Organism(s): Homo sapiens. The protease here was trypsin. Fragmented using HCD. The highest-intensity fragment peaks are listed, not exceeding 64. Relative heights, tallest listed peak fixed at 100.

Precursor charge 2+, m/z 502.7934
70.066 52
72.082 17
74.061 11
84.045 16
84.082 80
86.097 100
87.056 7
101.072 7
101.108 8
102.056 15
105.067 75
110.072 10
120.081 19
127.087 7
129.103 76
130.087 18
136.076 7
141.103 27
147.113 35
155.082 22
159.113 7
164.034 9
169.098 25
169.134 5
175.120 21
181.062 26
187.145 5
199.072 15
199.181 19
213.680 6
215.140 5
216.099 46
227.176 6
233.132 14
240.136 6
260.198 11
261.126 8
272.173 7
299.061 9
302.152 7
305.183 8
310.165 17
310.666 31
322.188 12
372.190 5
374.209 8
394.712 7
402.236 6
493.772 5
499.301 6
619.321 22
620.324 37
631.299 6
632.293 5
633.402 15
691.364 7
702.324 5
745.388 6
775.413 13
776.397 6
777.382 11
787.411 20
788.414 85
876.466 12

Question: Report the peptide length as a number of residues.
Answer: 8 residues.

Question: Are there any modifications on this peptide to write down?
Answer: None.

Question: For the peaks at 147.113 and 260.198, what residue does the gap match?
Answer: The step is 113.085; leucine or isoleucine (L/I) has residue mass 113.084 and matches it.

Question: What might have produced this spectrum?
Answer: KQDPYLLK (confident)

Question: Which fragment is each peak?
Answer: 147.11 (y1); 260.20 (y2); 633.40 (y5); 876.47 (y7); 372.19 (b3); 632.29 (b5); 745.39 (b6); 129.10 (y1-H2O); 130.09 (y1-NH3); 240.14 (b2-NH3); 101.11 (a1); 374.21 (int(PYL)); 70.07 (P immonium); 84.05 (Q-NH3 immonium); 84.08 (K-NH3 immonium); 86.10 (L/I immonium); 101.07 (Q immonium); 136.08 (Y immonium)

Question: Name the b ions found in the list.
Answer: b3, b5 and b6.

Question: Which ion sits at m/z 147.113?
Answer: Peak m/z 147.113 -> y1: the last residue (K), charge 1+.